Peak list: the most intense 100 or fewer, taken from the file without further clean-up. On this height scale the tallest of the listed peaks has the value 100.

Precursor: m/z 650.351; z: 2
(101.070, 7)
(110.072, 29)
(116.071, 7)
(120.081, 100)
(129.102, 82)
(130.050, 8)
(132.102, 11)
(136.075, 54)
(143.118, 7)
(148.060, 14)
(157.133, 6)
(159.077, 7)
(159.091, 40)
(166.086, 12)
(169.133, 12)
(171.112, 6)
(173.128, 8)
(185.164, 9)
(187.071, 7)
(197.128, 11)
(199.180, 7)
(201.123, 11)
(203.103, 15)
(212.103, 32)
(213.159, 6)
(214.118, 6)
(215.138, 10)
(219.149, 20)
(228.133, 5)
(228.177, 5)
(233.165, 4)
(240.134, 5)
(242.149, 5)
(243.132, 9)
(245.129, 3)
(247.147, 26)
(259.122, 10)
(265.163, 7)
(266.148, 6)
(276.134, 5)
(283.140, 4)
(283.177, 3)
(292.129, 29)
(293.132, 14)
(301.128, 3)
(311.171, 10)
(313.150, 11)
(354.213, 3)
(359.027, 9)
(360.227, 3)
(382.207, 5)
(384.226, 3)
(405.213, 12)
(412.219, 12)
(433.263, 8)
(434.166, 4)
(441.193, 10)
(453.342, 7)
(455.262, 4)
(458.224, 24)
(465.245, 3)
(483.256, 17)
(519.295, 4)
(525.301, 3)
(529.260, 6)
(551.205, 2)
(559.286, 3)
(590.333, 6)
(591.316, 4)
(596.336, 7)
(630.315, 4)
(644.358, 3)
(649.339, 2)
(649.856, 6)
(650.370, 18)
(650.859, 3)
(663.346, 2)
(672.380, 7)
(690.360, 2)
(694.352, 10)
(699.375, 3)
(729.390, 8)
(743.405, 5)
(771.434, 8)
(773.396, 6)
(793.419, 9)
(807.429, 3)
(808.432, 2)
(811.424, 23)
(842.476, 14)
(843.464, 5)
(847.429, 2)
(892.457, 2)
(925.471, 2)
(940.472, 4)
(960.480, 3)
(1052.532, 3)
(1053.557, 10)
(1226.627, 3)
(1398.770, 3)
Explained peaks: 148.060: y1; 458.224: y4; 529.260: y5; 940.472: y10; 247.147: b2; 360.227: b3; 771.434: b8; 842.476: b9; 130.050: y1-18; 441.193: y4-17; 219.149: a2; 228.133: internal GAV; 242.149: internal AVA; 283.140: internal APN; 311.171: internal PNV; 313.150: internal PSGA; 382.207: internal VAPN; 412.219: internal PSGAV; 483.256: internal PSGAVA; 120.081: F immonium
Rank 1: FVLPSGAVAPNVE
Match probability: 99%
Mods: none; Chemical formula: C60H94N14O18; Backbone bonds with an ion: 5 of 12; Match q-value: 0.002; Taxon: Mus musculus; Observed mass: 1298.687 Da; Order not shown by the fragments: F1-V2, P4-V8, P10-V12

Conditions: The sample originates from Mus musculus. Conditions of this sample: extract: 80% acetonitrile supernatant, HLB solid phase extraction, reduced and alkylated peptides. The workflow contained no protease digestion step. Note that the instrument was Q Exactive.